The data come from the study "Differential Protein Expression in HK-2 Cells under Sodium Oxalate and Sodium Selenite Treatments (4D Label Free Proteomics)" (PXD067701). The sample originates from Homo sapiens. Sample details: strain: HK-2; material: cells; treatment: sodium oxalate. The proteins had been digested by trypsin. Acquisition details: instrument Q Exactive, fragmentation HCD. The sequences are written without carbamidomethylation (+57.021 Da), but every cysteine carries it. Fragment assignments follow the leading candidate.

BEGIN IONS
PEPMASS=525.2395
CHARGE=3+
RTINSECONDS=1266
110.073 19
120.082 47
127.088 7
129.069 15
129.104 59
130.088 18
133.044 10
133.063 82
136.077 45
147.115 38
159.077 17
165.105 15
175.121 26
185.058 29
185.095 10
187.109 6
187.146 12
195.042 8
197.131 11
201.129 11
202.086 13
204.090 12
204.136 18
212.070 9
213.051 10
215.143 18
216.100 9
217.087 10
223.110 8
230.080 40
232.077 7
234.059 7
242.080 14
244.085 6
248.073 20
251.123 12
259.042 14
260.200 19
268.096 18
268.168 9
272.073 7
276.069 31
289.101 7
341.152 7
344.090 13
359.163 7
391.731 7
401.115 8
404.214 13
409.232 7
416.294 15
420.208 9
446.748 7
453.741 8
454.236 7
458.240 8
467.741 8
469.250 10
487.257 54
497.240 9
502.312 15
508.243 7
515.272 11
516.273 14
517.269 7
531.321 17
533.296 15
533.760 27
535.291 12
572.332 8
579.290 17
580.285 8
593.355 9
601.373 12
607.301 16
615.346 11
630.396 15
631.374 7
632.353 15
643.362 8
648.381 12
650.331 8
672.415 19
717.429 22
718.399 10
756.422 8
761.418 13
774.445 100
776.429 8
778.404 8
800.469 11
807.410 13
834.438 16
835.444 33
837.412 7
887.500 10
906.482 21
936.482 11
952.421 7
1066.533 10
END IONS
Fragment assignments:
mz,ion
120.082,imm F
129.104,y1-H2O
130.088,y1-NH3
133.044,imm C(cam)
136.077,imm Y
147.115,y1
187.109,y2-NH3
202.086,a2
204.136,y2
212.070,b2-H2O
213.051,b2-NH3
230.080,b2
289.101,internal CAG
341.152,internal PGEG
344.090,b3-NH3
453.741,y9(2+)
469.250,y5-H2O
487.257,y5
533.760,y10(2+)
607.301,y11(2+)
615.346,y6
778.404,y7
835.444,y8
906.482,y9
Sequence: DNMFCAGYKPGEGK
Reliability: 99%
Formula: C67H100N18O22S2
Precursor error: +16.9 ppm
Intensity explained: 33%
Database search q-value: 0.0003
Specificity: one end was not made by the enzyme
Residues whose order the peaks leave open: D1-N2, P10-E12